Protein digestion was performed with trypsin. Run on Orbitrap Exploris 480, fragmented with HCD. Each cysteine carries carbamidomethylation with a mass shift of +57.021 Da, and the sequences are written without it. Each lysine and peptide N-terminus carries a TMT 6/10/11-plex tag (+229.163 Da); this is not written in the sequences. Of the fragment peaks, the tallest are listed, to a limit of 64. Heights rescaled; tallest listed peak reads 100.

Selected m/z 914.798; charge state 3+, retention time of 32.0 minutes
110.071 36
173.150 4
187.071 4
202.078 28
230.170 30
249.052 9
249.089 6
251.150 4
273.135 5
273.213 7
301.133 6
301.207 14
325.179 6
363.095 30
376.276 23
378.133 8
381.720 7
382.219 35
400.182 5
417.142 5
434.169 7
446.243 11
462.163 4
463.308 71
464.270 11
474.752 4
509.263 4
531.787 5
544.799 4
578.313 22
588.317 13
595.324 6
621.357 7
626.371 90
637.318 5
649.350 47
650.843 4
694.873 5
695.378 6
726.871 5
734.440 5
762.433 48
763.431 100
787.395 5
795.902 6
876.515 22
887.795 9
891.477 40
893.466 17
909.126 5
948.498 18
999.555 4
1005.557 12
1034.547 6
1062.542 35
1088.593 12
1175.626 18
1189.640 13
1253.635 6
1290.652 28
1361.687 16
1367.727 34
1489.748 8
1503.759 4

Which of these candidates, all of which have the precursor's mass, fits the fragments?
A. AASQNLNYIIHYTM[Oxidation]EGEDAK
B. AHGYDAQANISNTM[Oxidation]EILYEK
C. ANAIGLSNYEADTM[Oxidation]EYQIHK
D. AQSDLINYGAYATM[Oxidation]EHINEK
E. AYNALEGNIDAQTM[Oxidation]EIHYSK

E fits best. Matches (b and y ions) = 2 for A, 2 for B, 2 for C, 2 for D and 21 for E.

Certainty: almost certain, 99%
Interpreted peaks: 763.431: y4 | 626.371: y3 | 463.308: y2 | 762.433: b5 | 649.350: b4 | 891.477: b6 | 110.071: Imm-H | 382.219: y4++ | 1062.542: b8 | 230.170: tag ion | 1290.652: b10 | 376.276: y1 | 578.313: b3 | 876.515: y5 | 1175.626: b9 | 948.498: b7 | 893.466: parent-CH4SO+++ | 1361.687: b11 | 301.207: b1 | 1189.640: y8-CH4SO | 1088.593: y7-CH4SO | 1005.557: y6 | 464.270: b2 | 1489.748: b12 | 378.133: TM[Oxidation]E internal | 621.357: a4 | 273.213: a1 | 1253.635: y8 | 1034.547: a8 | 249.089: TM[Oxidation] internal | 695.378: y10-CH4SO++ isotope | 694.873: y10-CH4SO++ | 726.871: y10++ | 734.440: a5 | 400.182: GNID internal | 909.126: parent-NH3+++ | 1503.759: y11-CH4SO | 251.150: IH internal | 187.071: EG internal